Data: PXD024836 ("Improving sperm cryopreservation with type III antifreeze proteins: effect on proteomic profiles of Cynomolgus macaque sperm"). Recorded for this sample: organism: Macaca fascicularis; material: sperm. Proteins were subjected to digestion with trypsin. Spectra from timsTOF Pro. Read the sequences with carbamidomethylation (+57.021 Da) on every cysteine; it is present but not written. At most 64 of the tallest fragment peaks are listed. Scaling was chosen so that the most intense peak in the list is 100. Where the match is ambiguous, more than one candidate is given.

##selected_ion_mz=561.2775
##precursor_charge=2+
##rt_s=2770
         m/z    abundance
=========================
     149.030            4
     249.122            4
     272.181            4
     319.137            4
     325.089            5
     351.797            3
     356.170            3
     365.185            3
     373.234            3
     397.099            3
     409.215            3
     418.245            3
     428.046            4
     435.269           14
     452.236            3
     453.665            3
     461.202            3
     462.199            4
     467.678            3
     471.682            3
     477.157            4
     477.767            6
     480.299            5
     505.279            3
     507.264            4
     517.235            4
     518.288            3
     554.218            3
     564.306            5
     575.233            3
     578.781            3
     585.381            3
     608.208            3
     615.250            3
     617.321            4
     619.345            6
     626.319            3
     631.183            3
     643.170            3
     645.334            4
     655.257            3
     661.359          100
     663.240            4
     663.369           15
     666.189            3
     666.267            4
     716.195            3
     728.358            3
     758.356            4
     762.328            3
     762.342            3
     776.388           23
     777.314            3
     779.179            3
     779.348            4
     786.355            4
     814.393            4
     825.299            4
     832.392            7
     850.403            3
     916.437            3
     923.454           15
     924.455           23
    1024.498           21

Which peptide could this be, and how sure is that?
PTFDPEFIR (high)

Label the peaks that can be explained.
y3 = 435.269, y4 = 564.306, y5 = 661.359, y6 = 776.388, y7 = 923.454, y8 = 1024.498, b4 = 461.202, y3-17 = 418.245, int TF = 249.122